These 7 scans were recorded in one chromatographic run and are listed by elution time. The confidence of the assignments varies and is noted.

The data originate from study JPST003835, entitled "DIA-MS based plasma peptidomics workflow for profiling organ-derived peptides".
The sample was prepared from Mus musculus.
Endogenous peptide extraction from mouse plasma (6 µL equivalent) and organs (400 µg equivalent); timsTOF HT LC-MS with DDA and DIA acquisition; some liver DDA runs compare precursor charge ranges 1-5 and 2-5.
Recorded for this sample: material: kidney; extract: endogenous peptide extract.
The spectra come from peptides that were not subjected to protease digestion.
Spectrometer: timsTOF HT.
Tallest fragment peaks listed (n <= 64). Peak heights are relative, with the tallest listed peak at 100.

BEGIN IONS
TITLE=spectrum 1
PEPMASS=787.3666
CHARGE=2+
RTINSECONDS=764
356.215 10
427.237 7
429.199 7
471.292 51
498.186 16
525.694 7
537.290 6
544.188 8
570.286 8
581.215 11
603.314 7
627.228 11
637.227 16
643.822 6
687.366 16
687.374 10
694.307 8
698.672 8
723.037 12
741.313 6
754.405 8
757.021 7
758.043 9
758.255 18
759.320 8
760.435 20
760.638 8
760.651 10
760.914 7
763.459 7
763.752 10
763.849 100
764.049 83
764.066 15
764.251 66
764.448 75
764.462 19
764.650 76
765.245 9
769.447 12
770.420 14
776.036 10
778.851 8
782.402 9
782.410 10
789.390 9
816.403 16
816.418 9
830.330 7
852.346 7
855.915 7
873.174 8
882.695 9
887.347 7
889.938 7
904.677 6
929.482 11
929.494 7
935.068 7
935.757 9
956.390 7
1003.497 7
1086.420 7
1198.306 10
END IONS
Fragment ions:
m/z 471.292: y5
m/z 687.366: y7
m/z 816.403: y8
m/z 929.494: y9
m/z 887.347: b7
m/z 498.186: b4-H2O
m/z 627.228: b5-H2O
m/z 956.390: b8-H2O
m/z 1086.420: b9-NH3
m/z 778.851: precursor-NH3²⁺
Sequence: EQEEELESEPGVAK (prob. 90%)

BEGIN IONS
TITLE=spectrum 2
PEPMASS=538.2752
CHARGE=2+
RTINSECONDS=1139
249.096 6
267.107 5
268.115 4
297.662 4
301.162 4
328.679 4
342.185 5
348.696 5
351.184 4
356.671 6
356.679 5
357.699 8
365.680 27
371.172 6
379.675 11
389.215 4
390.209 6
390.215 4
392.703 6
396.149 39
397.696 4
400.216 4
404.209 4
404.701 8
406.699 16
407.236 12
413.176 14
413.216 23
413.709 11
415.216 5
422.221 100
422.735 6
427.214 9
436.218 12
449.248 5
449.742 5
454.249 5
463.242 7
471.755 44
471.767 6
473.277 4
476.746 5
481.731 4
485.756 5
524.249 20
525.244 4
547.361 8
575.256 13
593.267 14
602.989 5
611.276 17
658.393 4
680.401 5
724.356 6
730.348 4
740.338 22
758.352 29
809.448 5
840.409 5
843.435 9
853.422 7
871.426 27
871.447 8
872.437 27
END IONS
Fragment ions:
m/z 680.401: y6
m/z 809.448: y7
m/z 267.107: b2
m/z 396.149: b3
m/z 524.249: b4
m/z 611.276: b5
m/z 758.352: b6
m/z 379.675: b6²⁺
m/z 871.426: b7
m/z 436.218: b7²⁺
m/z 485.756: b8²⁺
m/z 249.096: b2-H2O
m/z 593.267: b5-H2O
m/z 740.338: b6-H2O
m/z 853.422: b7-H2O
m/z 427.214: b7-H2O²⁺
m/z 476.746: b8-H2O²⁺
m/z 730.348: a6
m/z 843.435: a7
m/z 872.437: b7+i
Sequence: (ac)-SHEKSFLVS (prob. 99%)

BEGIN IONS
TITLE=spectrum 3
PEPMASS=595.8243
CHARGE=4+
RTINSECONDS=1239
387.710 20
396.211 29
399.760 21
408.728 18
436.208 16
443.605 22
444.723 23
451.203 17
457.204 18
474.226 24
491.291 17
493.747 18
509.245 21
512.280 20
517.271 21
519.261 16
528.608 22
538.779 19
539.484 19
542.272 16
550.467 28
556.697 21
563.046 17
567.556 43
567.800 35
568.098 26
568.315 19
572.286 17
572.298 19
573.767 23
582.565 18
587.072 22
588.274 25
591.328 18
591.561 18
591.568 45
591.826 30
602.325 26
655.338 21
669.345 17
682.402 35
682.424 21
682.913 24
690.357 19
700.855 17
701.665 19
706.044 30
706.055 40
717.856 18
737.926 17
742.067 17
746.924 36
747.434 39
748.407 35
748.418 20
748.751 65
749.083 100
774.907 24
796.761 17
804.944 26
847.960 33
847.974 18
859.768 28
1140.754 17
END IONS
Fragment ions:
m/z 682.402: y13²⁺
m/z 746.924: y14²⁺
m/z 847.960: y16²⁺
m/z 748.418: y20³⁺
m/z 444.723: b7²⁺
m/z 509.245: b8²⁺
m/z 588.274: b10²⁺
m/z 572.286: b15³⁺
m/z 737.926: y14-H2O²⁺
m/z 669.345: b5-NH3
m/z 436.208: b7-NH3²⁺
m/z 591.328: precursor-H2O⁴⁺
m/z 591.568: precursor-NH3⁴⁺
Sequence: HKRTYSDEASQLRAAPPRALL (prob. 90%)

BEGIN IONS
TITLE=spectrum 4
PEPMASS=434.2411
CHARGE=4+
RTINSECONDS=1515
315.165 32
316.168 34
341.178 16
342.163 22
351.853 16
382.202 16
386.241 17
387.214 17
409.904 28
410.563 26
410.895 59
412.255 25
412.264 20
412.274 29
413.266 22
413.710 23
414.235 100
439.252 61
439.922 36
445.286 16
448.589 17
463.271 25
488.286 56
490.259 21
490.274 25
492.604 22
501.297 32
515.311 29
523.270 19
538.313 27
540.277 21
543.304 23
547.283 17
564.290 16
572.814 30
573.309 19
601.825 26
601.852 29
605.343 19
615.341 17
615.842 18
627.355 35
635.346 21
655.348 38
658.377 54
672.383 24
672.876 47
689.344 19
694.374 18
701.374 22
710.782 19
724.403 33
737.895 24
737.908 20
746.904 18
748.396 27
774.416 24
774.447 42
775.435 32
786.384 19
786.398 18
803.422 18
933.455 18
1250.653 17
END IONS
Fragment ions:
m/z 523.270: y10²⁺
m/z 315.165: b3
m/z 414.235: b4
m/z 387.214: b11³⁺
m/z 615.842: b12²⁺
m/z 410.895: b12³⁺
m/z 672.383: b13²⁺
m/z 448.589: b13³⁺
m/z 737.895: b14²⁺
m/z 701.374: y13-H2O²⁺
m/z 386.241: a4
Sequence: AKDVKFGADARALMLQ (prob. 90%)

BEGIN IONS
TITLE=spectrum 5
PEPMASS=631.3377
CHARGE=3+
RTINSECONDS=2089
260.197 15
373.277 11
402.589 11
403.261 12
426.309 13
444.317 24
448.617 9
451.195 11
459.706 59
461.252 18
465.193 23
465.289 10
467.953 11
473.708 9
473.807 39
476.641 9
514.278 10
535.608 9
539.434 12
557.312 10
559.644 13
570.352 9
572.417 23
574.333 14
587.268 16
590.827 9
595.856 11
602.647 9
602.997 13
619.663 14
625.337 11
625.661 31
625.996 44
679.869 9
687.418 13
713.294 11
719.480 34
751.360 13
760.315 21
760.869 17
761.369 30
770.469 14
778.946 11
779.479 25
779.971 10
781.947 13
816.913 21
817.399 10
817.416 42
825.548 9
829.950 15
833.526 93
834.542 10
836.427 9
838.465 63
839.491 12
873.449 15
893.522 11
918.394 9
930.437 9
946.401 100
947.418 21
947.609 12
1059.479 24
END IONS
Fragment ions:
m/z 260.197: y2
m/z 373.277: y3
m/z 444.317: y4
m/z 572.417: y5
m/z 719.480: y6
m/z 833.526: y7
m/z 473.807: y8²⁺
m/z 838.465: y14²⁺
m/z 760.315: b7
m/z 946.401: b8
m/z 473.708: b8²⁺
m/z 1059.479: b9
m/z 587.268: b10²⁺
m/z 816.913: b14²⁺
m/z 873.449: b15²⁺
m/z 426.309: y4-H2O
m/z 465.289: y8-NH3²⁺
m/z 829.950: y14-NH3²⁺
m/z 465.193: b8-NH3²⁺
m/z 751.360: b13-H2O²⁺
m/z 625.337: precursor-H2O³⁺
m/z 625.661: precursor-NH3³⁺
m/z 461.252: internal-NFKA
m/z 625.996: precursor-NH3³⁺+i
Sequence: SENSREGWLNFKALLK (prob. 99%)

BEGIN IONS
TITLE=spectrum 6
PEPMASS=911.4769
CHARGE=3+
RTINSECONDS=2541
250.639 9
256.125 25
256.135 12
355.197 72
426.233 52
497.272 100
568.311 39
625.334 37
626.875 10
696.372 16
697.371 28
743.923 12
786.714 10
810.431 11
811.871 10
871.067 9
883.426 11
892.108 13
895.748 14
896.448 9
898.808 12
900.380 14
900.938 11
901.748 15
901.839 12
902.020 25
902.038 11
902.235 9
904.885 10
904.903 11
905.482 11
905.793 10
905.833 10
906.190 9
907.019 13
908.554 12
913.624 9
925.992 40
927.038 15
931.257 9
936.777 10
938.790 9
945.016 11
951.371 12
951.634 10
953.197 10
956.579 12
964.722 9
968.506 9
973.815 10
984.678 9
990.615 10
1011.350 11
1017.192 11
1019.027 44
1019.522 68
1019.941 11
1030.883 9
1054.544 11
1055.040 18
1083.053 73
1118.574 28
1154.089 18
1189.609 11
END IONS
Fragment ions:
m/z 1054.544: y17²⁺
m/z 1118.574: y18²⁺
m/z 1154.089: y19²⁺
m/z 1189.609: y20²⁺
m/z 355.197: b3
m/z 426.233: b4
m/z 497.272: b5
m/z 625.334: b6
m/z 900.938: b16-NH3²⁺
m/z 905.793: precursor-NH3³⁺
m/z 1055.040: y17²⁺+i
Sequence: PEKAAQMKSQVMTHLHVIEERRN (prob. 60%)

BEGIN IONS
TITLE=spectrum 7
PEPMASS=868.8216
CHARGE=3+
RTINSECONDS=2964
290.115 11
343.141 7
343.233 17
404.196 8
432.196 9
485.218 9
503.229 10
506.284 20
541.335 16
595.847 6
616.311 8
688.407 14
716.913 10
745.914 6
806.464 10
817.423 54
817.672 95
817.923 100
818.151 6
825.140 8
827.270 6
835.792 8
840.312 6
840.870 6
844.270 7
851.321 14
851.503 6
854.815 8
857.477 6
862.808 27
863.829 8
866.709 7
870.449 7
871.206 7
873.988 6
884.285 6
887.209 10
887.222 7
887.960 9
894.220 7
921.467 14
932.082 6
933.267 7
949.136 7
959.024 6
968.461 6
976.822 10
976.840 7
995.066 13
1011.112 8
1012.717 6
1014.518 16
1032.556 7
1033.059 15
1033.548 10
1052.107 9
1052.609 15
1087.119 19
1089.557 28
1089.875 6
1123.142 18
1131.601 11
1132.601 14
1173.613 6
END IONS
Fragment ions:
m/z 343.233: y3
m/z 541.335: y5
m/z 688.407: y6
m/z 1173.613: y10
m/z 857.477: y15²⁺
m/z 995.066: y17²⁺
m/z 1087.119: y19²⁺
m/z 290.115: b3
m/z 432.196: b5
m/z 503.229: b6
m/z 616.311: b7
m/z 959.024: b18²⁺
m/z 1032.556: b19²⁺
m/z 1131.601: b21²⁺
m/z 343.141: b4-H2O
m/z 485.218: b6-H2O
m/z 404.196: a5
m/z 862.808: precursor-H2O³⁺
m/z 1033.059: b19²⁺+i
Sequence: MGTAAALFKIGKLEGWELFPTPKV (prob. 90%)